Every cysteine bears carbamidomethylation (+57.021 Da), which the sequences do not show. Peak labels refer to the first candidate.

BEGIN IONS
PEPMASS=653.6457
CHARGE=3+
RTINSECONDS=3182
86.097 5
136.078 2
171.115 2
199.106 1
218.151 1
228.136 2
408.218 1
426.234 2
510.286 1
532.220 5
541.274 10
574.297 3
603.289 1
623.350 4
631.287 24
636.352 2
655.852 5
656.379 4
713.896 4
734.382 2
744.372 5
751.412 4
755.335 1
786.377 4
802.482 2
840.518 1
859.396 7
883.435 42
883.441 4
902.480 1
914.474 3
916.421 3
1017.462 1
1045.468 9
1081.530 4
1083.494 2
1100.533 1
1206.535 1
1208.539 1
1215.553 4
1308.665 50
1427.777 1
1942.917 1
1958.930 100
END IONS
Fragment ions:
218.151,y(2) +AK
623.350,y(5) +NYK
751.412,y(6) +Q
914.474,y(7) +Y
1100.533,y(9) +GE
1215.553,y(10) +D
532.220,b(4)
631.287,b(5) +V
744.372,b(6) +I
859.396,b(7) +D
916.421,b(8) +G
1045.468,b(9) +E
1208.539,b(10) +Y
734.382,y(6)-NH3
603.289,a(5)
1017.462,a(9)
1958.930,parent
86.097,imm. L/I
136.078,imm. Y
Ranked matches:
- RMDEVIDGEYQNYKAK (0.99)
Chemical formula: C84H131N23O29S
Mass error: -2.6 ppm
Intensity explained: 55%
Stretches of unproven order: R1-E4, N12-K14, A15-K16

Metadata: The sample was taken from Pseudomonas fluorescens. Pseudomonas fluorescens isolates from an apple packhouse that inhibit Listeria on solid media were profiled by whole-cell lysate proteomics to compare secretion system proteins, especially the type VI secretion system, among strains. Four strains were analysed. Experimental condition: material: cells; medium: BHI broth; time: 24 h growth; extract: whole-cell lysate, tryptic digest. Proteolytic enzyme: trypsin. Instrument | TripleTOF 6600.